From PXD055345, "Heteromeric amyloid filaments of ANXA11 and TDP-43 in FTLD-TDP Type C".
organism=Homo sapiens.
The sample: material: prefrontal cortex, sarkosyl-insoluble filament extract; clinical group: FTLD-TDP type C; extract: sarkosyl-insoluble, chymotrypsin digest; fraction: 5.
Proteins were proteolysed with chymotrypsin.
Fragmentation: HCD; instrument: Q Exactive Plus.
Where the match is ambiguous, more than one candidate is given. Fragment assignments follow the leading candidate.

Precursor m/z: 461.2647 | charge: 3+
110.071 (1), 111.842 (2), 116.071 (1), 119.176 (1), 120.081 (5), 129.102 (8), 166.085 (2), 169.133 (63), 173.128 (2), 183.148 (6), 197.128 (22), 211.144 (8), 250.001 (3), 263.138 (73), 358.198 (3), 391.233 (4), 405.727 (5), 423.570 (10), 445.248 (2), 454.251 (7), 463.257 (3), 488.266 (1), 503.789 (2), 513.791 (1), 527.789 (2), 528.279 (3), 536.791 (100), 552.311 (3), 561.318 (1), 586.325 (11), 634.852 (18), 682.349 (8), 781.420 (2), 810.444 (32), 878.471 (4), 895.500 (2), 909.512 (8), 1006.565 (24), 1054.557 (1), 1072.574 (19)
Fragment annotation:
y1	166.085
y2	263.138
y3	391.233
y8++	488.266
y9	1072.574
y9++	536.791
y9+++	358.198
y10++	586.325
y11++	634.852
y11+++	423.570
b2	211.144
y9-H2O	1054.557
y9-H2O++	527.789
y9-NH3++	528.279
a2	183.148
internal-PV-CO	169.133
internal-PV	197.128
internal-PARDLE	682.349
F immonium	120.081
Best candidate: IPVPARDLEKPF
Confidence: very high
Mods: none
Mass error: -3.1 ppm
Matched intensity: 76%
Cleavages seen: 7 of 11
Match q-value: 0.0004
Protein match: Elongation factor Tu, mitochondrial (TUFM, P49411)
Residues: 250-261
Organism: Homo sapiens
Measured neutral mass: 1380.772 Da